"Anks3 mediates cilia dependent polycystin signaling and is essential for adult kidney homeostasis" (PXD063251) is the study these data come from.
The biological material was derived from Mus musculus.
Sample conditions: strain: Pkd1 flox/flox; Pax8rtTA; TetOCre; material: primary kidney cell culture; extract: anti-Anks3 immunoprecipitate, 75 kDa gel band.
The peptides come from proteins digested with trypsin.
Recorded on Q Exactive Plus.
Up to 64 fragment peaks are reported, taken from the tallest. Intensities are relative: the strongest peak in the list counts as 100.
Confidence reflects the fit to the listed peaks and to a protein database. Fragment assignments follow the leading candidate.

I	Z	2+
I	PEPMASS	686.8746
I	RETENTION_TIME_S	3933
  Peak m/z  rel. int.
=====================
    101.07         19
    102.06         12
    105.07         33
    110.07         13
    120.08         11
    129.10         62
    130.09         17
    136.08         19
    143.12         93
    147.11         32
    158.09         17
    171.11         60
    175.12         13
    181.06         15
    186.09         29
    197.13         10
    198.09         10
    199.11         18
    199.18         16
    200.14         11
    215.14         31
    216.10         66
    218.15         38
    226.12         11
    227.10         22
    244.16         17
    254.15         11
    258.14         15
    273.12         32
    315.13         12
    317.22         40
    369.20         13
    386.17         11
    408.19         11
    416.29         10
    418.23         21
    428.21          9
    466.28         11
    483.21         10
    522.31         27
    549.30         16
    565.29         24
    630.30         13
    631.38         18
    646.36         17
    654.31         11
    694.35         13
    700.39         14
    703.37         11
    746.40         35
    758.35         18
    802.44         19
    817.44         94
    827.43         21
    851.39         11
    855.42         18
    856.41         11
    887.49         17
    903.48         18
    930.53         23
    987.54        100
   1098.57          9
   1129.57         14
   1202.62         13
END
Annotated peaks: imm(Q) (101.07), y1-18 (129.10), y1-17 (130.09), a2 (143.12), y1 (147.11), int. QG-28 (158.09), b2 (171.11), int. QG (186.09), int. SQ-18 (198.09), y2-18 (200.14), int. SQ (216.10), y2 (218.15), b3 (258.14), int. SQG (273.12), y3 (317.22), y4 (416.29), y11-18^2 (549.30), y6 (631.38), y7 (746.40), y8 (817.44), b9 (856.41), y9 (930.53), y10 (987.54), y11-17 (1098.57), y12 (1202.62)
Rank 1: GISQGLADNTVVAK
Match probability: 0.99
Error: -0.8 ppm
Protein: Threonine--tRNA ligase 1, cytoplasmic (Tars1, Q9D0R2)
Protein's organism: Mus musculus
Peptide ends: one end was not made by the enzyme